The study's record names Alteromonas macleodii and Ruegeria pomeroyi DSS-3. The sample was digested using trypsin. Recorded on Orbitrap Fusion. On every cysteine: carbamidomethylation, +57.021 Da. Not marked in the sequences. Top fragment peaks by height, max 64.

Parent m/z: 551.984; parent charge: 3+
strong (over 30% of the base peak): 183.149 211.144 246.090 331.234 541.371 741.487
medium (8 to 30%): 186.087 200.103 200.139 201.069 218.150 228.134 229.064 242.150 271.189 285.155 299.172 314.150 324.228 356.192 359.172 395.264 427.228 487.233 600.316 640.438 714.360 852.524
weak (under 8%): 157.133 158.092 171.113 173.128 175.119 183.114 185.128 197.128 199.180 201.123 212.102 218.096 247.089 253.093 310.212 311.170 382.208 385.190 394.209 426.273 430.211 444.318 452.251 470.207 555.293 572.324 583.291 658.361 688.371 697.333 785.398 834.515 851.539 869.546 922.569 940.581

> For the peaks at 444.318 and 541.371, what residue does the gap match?
The spacing of 97.053 matches proline (P), whose residue mass is 97.053.

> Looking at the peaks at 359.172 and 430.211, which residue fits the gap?
Spacing 71.039 -> alanine (A), residue mass 71.037.

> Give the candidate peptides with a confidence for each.
MNIAGLNAQTVPILAK (prob. 99%)

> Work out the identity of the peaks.
157.133 (internal-IA-CO) | 158.092 (internal-NA-CO) | 171.113 (internal-GL) | 183.149 (internal-PI-CO) | 185.128 (internal-IA) | 186.087 (internal-NA) | 197.128 (internal-VP) | 200.103 (internal-AQ) | 200.139 (y2-H2O+) | 201.123 (y2-NH3+) | 211.144 (internal-PI) | 218.096 (a2+) | 218.150 (y2+) | 228.134 (internal-NI) | 229.064 (b2-NH3+) | 242.150 (internal-IAG) | 246.090 (b2+) | 271.189 (y5++) | 285.155 (internal-GLN) | 299.172 (internal-NIA) | 310.212 (internal-VPI) | 324.228 (internal-PIL) | 331.234 (y3+) | 356.192 (internal-NIAG) | 359.172 (b3+) | 395.264 (internal-PILA) | 426.273 (y8-H2O++) | 427.228 (internal-LNAQ) | 430.211 (b4+) | 444.318 (y4+) | 470.207 (b5-NH3+) | 487.233 (b5+) | 541.371 (y5+) | 572.324 (a6+) | 583.291 (b6-NH3+) | 600.316 (b6+) | 640.438 (y6+) | 697.333 (b7-NH3+) | 714.360 (b7+) | 741.487 (y7+) | 785.398 (b8+) | 851.539 (y8-H2O+) | 852.524 (y8-NH3+) | 869.546 (y8+) | 922.569 (y9-H2O+) | 940.581 (y9+)

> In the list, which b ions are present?
b2, b3, b4, b5, b6, b7 and b8.

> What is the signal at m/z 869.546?
m/z 869.546 is assigned as y8+, that is, the last 8 residues (QTVPILAK), charge 1+.

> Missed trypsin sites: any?
Zero missed sites.